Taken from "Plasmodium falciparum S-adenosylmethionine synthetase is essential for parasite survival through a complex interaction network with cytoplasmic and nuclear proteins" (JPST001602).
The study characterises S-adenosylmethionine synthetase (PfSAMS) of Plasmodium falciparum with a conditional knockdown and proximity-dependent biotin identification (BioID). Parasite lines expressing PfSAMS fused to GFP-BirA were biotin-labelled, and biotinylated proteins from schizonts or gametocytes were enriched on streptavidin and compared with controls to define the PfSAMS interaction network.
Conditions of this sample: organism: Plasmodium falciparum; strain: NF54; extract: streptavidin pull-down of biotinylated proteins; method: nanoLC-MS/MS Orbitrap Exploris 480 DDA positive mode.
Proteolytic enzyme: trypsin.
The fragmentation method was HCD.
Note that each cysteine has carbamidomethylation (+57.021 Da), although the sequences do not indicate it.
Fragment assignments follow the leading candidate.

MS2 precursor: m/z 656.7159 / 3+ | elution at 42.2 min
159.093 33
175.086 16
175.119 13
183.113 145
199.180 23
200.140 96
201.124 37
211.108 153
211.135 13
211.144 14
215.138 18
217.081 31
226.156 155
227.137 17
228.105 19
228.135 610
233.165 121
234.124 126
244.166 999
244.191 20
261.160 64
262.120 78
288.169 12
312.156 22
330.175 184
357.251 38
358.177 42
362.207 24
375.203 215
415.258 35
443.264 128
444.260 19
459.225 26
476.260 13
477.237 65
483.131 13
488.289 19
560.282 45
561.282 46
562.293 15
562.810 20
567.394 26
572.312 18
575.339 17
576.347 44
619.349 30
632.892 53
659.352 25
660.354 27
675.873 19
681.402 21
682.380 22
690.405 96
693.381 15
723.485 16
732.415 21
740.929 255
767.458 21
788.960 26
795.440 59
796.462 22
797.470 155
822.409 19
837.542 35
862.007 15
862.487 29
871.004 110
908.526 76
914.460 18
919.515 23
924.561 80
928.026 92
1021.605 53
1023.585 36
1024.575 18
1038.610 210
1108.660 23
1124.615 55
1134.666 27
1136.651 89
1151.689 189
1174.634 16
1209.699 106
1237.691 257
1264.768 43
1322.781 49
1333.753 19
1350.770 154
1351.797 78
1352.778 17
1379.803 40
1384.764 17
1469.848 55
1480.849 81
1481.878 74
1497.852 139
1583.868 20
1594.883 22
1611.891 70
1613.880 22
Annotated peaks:
m/z 244.166: y2 +PK
m/z 357.251: y3 +I
m/z 723.485: y6 +RPL
m/z 924.561: y8 +SN
m/z 1038.610: y9 +N
m/z 1151.689: y10 +L
m/z 576.347: y10++
m/z 1264.768: y11 +I
m/z 632.892: y11++
m/z 1379.803: y12 +D
m/z 690.405: y12++
m/z 1480.849: y13 +T
m/z 740.929: y13++
m/z 797.470: y14++ +L
m/z 871.004: y15++ +F
m/z 928.026: y16++ +N
m/z 228.135: b2 +IN
m/z 375.203: b3 +F
m/z 488.289: b4 +L
m/z 1611.891: b14
m/z 226.156: y2-H2O
m/z 227.137: y2-NH3
m/z 1134.666: y10-NH3
m/z 681.402: y12-H2O++
m/z 732.415: y13-NH3++
m/z 788.960: y14-NH3++
m/z 862.007: y15-H2O++
m/z 862.487: y15-NH3++
m/z 919.515: y16-NH3++
m/z 211.108: b2-NH3
m/z 358.177: b3-NH3
m/z 572.312: b5-NH3
m/z 200.140: a2
m/z 211.144: int PL
m/z 215.138: int LT
m/z 217.081: int TD
m/z 233.165: int FL-CO
m/z 234.124: int NF-CO
m/z 261.160: int FL
m/z 262.120: int NF
m/z 362.207: int FLT
m/z 477.237: int FLTD
Ranked matches:
* INFLTDILNSNRPLIPK, probability 99%
Modifications: none
Calculated monoisotopic mass: 1967.1204 Da
Precursor mass error: +2.8 ppm
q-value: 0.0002
Neutral mass: 1967.126 Da